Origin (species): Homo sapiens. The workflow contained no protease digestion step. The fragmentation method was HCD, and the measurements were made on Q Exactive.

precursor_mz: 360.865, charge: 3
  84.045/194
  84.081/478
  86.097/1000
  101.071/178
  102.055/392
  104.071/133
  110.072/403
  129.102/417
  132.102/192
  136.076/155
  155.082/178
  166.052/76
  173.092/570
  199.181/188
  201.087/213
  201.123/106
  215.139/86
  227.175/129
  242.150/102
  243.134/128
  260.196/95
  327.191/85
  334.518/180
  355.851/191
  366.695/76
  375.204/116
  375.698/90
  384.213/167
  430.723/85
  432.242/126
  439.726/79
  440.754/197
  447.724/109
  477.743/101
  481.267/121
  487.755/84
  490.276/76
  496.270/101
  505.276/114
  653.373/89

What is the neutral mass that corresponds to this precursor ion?
1079.573 Da = 3 × (m/z − 1.00728).

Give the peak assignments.
132.102 = y1; 653.373 = y5; 327.191 = y5^2; 384.213 = y6^2; 440.754 = y7^2; 505.276 = y8^2; 201.087 = b2; 242.150 = y2-H2O; 243.134 = y2-NH3; 375.698 = y6-NH3^2; 432.242 = y7-NH3^2; 496.270 = y8-H2O^2; 173.092 = a2; 84.045 = Imm-E-H2O; 84.081 = Imm-K-NH3; 86.097 = Imm-L/I; 101.071 = Imm-Q; 102.055 = Imm-E; 110.072 = Imm-H

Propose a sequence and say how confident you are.
AELNHQKQL
Probability correct: 99%
Other possibilities: none found